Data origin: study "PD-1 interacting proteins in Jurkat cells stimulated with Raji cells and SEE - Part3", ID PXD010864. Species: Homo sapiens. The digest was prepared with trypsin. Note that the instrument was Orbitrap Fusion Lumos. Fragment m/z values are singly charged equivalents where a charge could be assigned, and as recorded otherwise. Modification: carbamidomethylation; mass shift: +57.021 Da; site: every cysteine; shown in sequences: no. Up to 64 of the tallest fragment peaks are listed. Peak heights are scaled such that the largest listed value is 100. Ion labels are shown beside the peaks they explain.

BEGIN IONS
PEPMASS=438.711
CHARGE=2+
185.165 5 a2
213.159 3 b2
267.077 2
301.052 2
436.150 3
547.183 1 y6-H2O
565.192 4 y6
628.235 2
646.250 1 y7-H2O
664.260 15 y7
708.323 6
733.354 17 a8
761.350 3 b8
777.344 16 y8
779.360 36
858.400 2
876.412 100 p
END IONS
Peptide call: VLVEGGPAP and a calcium ion in place of two protons (+37.947 Da), position not fixed by the fragments
Estimated confidence: probable
Close rivals: none in contention
Taxon: Homo sapiens
Observed mass: 875.407 Da